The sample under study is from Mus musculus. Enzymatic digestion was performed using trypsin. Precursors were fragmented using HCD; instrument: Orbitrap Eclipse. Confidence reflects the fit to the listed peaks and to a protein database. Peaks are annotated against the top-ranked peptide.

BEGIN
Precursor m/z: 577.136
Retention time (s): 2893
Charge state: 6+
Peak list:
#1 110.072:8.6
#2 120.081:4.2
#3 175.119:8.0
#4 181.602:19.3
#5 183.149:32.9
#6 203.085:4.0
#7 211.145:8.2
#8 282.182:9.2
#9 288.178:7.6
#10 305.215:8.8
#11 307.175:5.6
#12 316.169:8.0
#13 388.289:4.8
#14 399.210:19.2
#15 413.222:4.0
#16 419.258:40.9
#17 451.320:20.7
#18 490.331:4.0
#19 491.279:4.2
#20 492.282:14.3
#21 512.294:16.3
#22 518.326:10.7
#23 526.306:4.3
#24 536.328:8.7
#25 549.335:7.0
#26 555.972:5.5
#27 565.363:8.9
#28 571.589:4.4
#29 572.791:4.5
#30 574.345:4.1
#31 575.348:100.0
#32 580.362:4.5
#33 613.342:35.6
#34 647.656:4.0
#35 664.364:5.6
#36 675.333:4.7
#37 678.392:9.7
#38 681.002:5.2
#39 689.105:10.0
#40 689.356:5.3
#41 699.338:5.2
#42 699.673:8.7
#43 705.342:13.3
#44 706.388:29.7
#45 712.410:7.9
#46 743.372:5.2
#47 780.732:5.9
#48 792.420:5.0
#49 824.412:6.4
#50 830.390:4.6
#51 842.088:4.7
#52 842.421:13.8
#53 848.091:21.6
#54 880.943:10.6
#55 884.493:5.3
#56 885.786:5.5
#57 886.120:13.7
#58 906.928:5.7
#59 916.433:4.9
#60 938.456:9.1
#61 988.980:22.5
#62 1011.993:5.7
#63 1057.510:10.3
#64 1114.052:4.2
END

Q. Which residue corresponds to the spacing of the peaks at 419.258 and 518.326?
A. It works out to 99.068, which fits valine (V) (residue mass 99.068).

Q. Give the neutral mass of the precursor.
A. The value is 3456.772 Da, the product of (m/z − 1.00728) and 6.

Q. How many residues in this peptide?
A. Number of residues: 30.

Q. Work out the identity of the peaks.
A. 110.072 [imm. H] | 175.119 [y(1)] | 183.149 [internal PI-CO] | 203.085 [internal AM] | 211.145 [internal PI] | 282.182 [internal PIA] | 305.215 [intact tag] | 307.175 [y(5) 2+] | 316.169 [internal IAM] | 399.210 [y(3)] | 413.222 [internal MPIA] | 419.258 [b(1)] | 490.331 [a(2)] | 512.294 [y(4)] | 518.326 [b(2)] | 526.306 [internal PIAML] | 575.348 [b(3)] | 613.342 [y(5)] | 678.392 [a(4)] | 689.356 [b(4)-NH3] | 705.342 [y(20) 3+] | 706.388 [b(4)] | 712.410 [y(6)] | 780.732 [y(22) 3+] | 824.412 [y(23) 3+] | 848.091 [y(24) 3+] | 880.943 [y(17) 2+] | 884.493 [y(8)] | 885.786 [y(25) 3+] | 886.120 [y(25) 3+ M+1] | 938.456 [y(18) 2+] | 988.980 [y(19) 2+] | 1057.510 [y(20) 2+] | 1114.052 [y(21) 2+]

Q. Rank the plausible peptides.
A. [TMTpro]-NVGMPIAMLLHTDGAHERPGGDATVTISHR (99%)

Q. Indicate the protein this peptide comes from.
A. Bifunctional methylenetetrahydrofolate dehydrogenase/cyclohydrolase, mitochondrial (Mthfd2, P18155), residues 204 to 233.